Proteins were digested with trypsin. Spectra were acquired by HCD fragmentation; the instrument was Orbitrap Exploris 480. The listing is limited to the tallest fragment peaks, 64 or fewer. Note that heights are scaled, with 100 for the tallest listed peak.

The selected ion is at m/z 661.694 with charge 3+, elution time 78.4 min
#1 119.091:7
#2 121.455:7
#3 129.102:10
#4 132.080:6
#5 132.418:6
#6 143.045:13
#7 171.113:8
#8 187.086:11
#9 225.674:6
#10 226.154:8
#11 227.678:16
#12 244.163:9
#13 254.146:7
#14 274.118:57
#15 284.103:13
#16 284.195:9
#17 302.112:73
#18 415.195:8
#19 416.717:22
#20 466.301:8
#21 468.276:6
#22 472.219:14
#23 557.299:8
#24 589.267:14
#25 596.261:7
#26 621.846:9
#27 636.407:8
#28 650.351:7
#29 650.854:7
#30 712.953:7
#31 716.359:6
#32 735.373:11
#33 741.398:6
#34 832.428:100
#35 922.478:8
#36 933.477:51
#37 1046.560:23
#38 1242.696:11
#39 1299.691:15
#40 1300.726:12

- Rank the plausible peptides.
  DWLGIVGPVLTPPQEHPK
How sure: 99%

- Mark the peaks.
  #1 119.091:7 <?>
#2 121.455:7 <?>
#3 129.102:10 <y1-H2O>
#4 132.080:6 <?>
#5 132.418:6 <?>
#6 143.045:13 <?>
#7 171.113:8 <internal LG>
#8 187.086:11 <?>
#9 225.674:6 <?>
#10 226.154:8 <y2-H2O>
#11 227.678:16 <?>
#12 244.163:9 <y2>
#13 254.146:7 <?>
#14 274.118:57 <a2>
#15 284.103:13 <b2-H2O>
#16 284.195:9 <internal LGI>
#17 302.112:73 <b2>
#18 415.195:8 <b3>
#19 416.717:22 <y7++>
#20 466.301:8 <?>
#21 468.276:6 <?>
#22 472.219:14 <b4>
#23 557.299:8 <?>
#24 589.267:14 <internal PPQEH>
#25 596.261:7 <?>
#26 621.846:9 <y11++>
#27 636.407:8 <?>
#28 650.351:7 <y12++>
#29 650.854:7 <y12++ iso1>
#30 712.953:7 <?>
#31 716.359:6 <?>
#32 735.373:11 <y6>
#33 741.398:6 <b7>
#34 832.428:100 <y7>
#35 922.478:8 <?>
#36 933.477:51 <y8>
#37 1046.560:23 <y9>
#38 1242.696:11 <y11>
#39 1299.691:15 <y12>
#40 1300.726:12 <?>

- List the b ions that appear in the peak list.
  b2, b3, b4 and b7.

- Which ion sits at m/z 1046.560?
  The ion y9 gives the peak at m/z 1046.560; it corresponds to the last 9 residues (LTPPQEHPK), charge 1+.

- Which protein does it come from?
  Single-strand selective monofunctional uracil DNA glycosylase (SMUG1, Q53HV7), residues 106 to 123.

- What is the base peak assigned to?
  mz=832.428; ion=y7; description=the last 7 residues (PPQEHPK), charge 1+